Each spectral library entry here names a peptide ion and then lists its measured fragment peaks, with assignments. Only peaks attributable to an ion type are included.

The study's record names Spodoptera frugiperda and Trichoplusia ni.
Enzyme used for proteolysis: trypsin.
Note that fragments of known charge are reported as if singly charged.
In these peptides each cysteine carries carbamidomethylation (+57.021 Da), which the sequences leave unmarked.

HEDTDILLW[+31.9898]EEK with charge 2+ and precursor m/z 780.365
    {110.072, 100} immonium H
    {129.102, 18} y1-H2O
    {130.086, 11} y1-NH3
    {147.113, 16} y1
    {227.176, 3} int. IL
    {239.114, 23} a2
    {249.098, 14} b2-H2O
    {258.145, 15} y2-H2O
    {267.109, 38} b2
    {276.155, 11} y2
    {332.112, 4} int. DTD
    {332.163, 5} int. LW[+31.9898]
    {348.119, 6} int. W[+31.9898]E
    {364.126, 8} b3-H2O
    {382.136, 9} b3
    {387.188, 10} y3-H2O
    {405.198, 4} y3
    {445.196, 6} int. DTDI
    {580.200, 4} b5-H2O
    {598.210, 16} b5
    {606.239, 10} y4-NH3
    {623.268, 14} y4
    {683.300, 5} a6
    {711.294, 16} b6
    {736.352, 15} y5
    {824.378, 19} b7
    {849.434, 6} y6
    {937.464, 6} b8
    {962.520, 5} y7
    {1077.539, 3} y8
    {1178.592, 4} y9
    {1293.623, 10} y10
    {1422.661, 7} y11
ID confidence: 90%

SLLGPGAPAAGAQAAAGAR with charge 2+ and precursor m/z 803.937
    {127.087, 2} int. GP-CO
    {141.102, 2} int. AP-CO
    {155.082, 7} int. GP
    {169.097, 4} int. AP
    {173.129, 10} a2
    {175.119, 6} y1
    {201.123, 9} b2
    {212.103, 6} int. GPG
    {226.119, 7} int. PGA
    {229.132, 2} y2-NH3
    {240.135, 4} int. APA
    {283.141, 9} int. GPGA
    {296.196, 2} b3-H2O
    {303.178, 2} y3
    {353.219, 1} b4-H2O
    {374.214, 2} y4
    {445.250, 2} y5
    {465.245, 3} int. PGAPAA
    {496.255, 1} int. PAAGAQ
    {507.292, 4} b6-H2O
    {516.290, 3} y6
    {578.331, 4} b7-H2O
    {644.348, 3} y7
    {715.386, 3} y8
    {772.406, 12} y9
    {843.443, 10} y10
    {914.480, 6} y11
    {994.512, 3} y12-NH3
    {1011.533, 100} y12
    {1082.572, 7} y13
    {1139.595, 5} y14
    {1236.646, 16} y15
    {1293.667, 10} y16
ID confidence: 99%

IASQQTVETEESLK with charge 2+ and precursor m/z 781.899
    {129.102, 21} y1-H2O
    {130.086, 14} y1-NH3
    {147.113, 29} y1
    {157.134, 56} a2
    {159.076, 11} int. AS
    {185.128, 82} b2
    {198.087, 12} int. SQ-H2O
    {212.103, 10} int. QT-H2O
    {216.098, 65} int. SQ
    {230.114, 9} int. QT
    {254.150, 8} b3-H2O
    {257.124, 14} int. QQ
    {260.197, 12} y2
    {269.125, 15} int. ASQ-H2O
    {272.160, 14} b3
    {287.134, 22} int. ASQ
    {344.156, 18} int. SQQ
    {347.229, 37} y3
    {358.172, 29} int. QQT
    {360.139, 8} int. ETE
    {382.209, 9} b4-H2O
    {383.189, 7} b4-NH3
    {415.193, 8} int. ASQQ
    {476.272, 29} y4
    {528.282, 8} b5
    {605.315, 18} y5
    {706.361, 49} y6
    {817.391, 20} y7-H2O
    {835.404, 82} y7
    {934.472, 61} y8
    {1017.510, 9} y9-H2O
    {1035.520, 100} y9
    {1145.569, 26} y10-H2O
    {1146.555, 38} y10-NH3
    {1163.580, 45} y10
    {1273.625, 20} y11-H2O
    {1378.671, 21} y12
    {1449.708, 10} y13
ID confidence: 99%

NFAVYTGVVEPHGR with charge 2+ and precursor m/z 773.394
    {110.072, 61} immonium H
    {120.081, 13} immonium F
    {136.076, 16} immonium Y
    {175.119, 9} y1
    {232.140, 6} y2
    {234.124, 35} a2
    {245.093, 8} b2-NH3
    {262.118, 90} b2
    {315.144, 7} b3-H2O
    {316.132, 11} b3-NH3
    {333.155, 100} b3
    {432.225, 11} b4
    {449.225, 9} y4-NH3
    {466.253, 54} y4
    {595.294, 12} b5
    {694.363, 22} y6
    {793.433, 8} y7
    {850.452, 41} y8
    {951.500, 44} b9
    {1114.564, 77} y10
    {1213.633, 28} y11
    {1284.671, 18} y12
ID confidence: 99%